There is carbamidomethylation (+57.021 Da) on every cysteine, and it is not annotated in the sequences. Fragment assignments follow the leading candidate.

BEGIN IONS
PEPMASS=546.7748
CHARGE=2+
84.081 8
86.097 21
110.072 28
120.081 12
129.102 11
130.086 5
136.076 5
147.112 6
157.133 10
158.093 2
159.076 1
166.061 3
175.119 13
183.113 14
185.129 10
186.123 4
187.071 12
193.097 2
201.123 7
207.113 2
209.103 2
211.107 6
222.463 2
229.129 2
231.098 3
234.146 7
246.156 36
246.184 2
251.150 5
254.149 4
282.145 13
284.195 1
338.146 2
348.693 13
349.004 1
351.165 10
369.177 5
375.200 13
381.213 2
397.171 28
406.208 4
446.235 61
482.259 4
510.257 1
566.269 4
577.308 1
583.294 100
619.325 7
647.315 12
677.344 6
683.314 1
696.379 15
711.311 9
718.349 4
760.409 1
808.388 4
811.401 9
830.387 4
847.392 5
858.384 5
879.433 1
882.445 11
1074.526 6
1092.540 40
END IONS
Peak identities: {"immonium L/I": 86.10, "immonium H": 110.07, "y1-NH3": 158.09, "internal AD-CO": 159.08, "y1": 175.12, "a2": 183.11, "internal AD": 187.07, "b2-H2O": 193.10, "internal HA": 209.10, "b2": 211.11, "y2-NH3": 229.13, "y2": 246.16, "internal IH": 251.15, "a3": 254.15, "b3": 282.15, "internal HAE": 338.15, "y6^2": 348.69, "b7-NH3^2": 351.17, "a4": 369.18, "y3": 375.20, "b4": 397.17, "y7^2": 406.21, "y4": 446.24, "y9-H2O^2": 482.26, "b5": 510.26, "y5-NH3": 566.27, "y5": 583.29, "b6": 647.32, "y6": 696.38, "b7": 718.35, "y7": 811.40, "b8": 847.39, "y8": 882.45, "p": 1092.54}
Peptide call: [Gln->pyro-Glu]-QVADIHAEAR
Confidence: 99%
Molecular formula: C46H73N15O16; Mass error: -0.8 ppm; Explained intensity: 78%; Bond coverage: 8 of 9; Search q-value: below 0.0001; From protein: RRM domain-containing protein (BJF96_g6630, A0A2J8E3J2); Stretches of unproven order: Q1-V2

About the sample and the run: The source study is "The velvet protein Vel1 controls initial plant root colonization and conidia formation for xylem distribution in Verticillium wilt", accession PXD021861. The sample comes from Verticillium dahliae JR2. The study characterises the four velvet proteins of the plant-pathogenic fungus Verticillium dahliae (Vel1, Vel2, Vel3, Vos1) in development, secondary metabolism and tomato infection. For the proteomics part, GFP-tagged velvet proteins were affinity-purified from vegetative mycelium with GFP-Trap beads and compared with free GFP and wild-type controls to find interaction partners. The sample: strain: JR2; material: mycelium; medium: potato dextrose medium; time: 72 h growth; extract: GFP-Trap affinity pull-down. Proteins were cut into peptides with trypsin. Spectrometer: Q Exactive HF. Charge deconvolution was applied to those fragments whose charge was readable.